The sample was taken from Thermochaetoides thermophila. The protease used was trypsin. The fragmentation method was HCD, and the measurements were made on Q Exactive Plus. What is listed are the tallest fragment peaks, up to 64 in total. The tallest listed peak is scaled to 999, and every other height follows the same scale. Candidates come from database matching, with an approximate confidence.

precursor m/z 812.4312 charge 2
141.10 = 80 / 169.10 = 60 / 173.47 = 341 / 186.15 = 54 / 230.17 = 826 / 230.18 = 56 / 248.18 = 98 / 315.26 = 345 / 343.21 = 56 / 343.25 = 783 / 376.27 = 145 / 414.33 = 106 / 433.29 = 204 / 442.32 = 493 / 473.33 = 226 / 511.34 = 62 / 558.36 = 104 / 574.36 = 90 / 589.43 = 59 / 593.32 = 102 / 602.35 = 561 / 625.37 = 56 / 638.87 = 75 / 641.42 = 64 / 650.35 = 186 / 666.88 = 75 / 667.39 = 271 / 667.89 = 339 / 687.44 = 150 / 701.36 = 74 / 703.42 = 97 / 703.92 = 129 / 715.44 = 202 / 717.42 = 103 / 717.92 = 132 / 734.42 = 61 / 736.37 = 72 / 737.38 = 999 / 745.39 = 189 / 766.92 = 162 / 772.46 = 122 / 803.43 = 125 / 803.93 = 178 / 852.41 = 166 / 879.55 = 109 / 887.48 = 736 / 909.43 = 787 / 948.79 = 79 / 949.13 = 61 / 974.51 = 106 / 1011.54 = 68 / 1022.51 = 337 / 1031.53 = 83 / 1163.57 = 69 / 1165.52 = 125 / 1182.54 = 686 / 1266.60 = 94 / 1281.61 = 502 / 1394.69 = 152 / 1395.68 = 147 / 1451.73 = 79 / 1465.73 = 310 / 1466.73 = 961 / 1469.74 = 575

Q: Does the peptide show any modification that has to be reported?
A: Yes, modified as follows: a TMT 6/10/11-plex tag on the N-terminus, carbamidomethylation on C3, carbamidomethylation on C9 and a TMT 6/10/11-plex tag on K11.

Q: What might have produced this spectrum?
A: [+229.1629]-LVC[+57.0215]IGDSGC[+57.0215]GK[+229.1629], 99%

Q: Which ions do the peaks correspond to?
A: 230.17: tag ion | 315.26: a1 | 343.25: b1 | 376.27: y1 | 414.33: a2 | 433.29: y2 | 442.32: b2 | 574.36: a3 | 593.32: y3 | 602.35: b3 | 650.35: y4 | 687.44: a4 | 715.44: b4 | 737.38: y5 | 772.46: b5 | 803.43: prec-H2O++ | 803.93: prec-H2O++ 13C | 852.41: y6 | 887.48: b6 | 909.43: y7 | 974.51: b7 | 1022.51: y8 | 1031.53: b8 | 1165.52: y9-NH3 | 1182.54: y9 | 1281.61: y10

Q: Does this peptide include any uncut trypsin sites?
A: Missed cleavages: none.

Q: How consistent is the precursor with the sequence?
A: theoretical_mz=812.4336; error=-2.9 ppm.

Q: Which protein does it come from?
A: GTP-binding protein (CTHT_0008620, G0S038, Chaetomium thermophilum), residues 12 to 22.